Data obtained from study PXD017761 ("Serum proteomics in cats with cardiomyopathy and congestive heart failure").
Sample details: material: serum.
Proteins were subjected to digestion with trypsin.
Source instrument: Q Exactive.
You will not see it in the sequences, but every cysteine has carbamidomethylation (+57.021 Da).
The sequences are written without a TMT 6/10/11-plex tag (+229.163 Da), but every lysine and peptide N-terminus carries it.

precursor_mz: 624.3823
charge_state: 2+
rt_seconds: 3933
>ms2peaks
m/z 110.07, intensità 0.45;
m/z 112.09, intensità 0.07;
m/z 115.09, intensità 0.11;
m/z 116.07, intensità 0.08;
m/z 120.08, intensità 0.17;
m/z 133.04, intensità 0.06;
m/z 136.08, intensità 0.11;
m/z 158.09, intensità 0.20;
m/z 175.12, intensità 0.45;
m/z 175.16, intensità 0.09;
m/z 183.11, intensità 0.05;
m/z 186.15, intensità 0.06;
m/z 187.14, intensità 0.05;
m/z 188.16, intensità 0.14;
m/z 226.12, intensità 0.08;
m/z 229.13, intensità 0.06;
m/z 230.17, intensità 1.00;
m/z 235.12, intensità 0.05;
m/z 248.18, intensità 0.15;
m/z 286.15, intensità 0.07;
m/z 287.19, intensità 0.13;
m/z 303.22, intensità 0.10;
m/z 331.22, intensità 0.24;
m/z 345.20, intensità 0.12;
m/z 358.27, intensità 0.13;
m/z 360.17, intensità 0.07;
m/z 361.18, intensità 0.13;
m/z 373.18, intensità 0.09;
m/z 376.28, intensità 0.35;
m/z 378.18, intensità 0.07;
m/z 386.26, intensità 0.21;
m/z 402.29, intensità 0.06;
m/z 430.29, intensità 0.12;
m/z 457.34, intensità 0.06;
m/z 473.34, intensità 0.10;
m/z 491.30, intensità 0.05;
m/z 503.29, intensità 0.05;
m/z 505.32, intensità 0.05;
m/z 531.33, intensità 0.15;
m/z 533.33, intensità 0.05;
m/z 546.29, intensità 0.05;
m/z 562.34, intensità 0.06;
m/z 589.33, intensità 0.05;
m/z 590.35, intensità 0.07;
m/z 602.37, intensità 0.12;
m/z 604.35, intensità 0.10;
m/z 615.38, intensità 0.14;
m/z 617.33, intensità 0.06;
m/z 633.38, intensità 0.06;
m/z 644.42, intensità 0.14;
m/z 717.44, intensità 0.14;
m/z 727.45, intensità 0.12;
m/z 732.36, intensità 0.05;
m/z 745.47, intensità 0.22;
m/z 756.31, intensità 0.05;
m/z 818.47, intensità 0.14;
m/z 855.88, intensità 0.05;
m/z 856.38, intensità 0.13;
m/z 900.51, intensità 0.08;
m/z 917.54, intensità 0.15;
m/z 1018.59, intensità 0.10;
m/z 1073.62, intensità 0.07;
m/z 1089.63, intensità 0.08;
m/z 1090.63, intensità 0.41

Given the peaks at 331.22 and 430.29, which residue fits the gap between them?
They sit 99.07 apart, and that matches valine (V) (residue mass 99.07).

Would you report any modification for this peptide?
No, none.

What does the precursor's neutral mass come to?
First m/z − 1.00728, then × 2: 1246.750 Da.

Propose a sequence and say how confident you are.
- TVTLTISGAR | 0.99

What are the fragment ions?
112.09 (immonium R-NH3), 158.09 (y1-NH3), 175.12 (y1), 229.13 (y2-NH3), 230.17 (whole tag), 286.15 (y3-NH3), 303.22 (a1), 331.22 (b1), 373.18 (y4-NH3), 402.29 (a2), 430.29 (b2), 503.29 (y5), 531.33 (b3), 604.35 (y6), 615.38 (p-H2O++), 644.42 (b4), 727.45 (b5-H2O), 745.47 (b5), 818.47 (y8), 900.51 (y9-NH3), 917.54 (y9)

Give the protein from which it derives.
Ig lambda variable (A0A291NH97), residues 88 to 97 (shared; other genes: 1).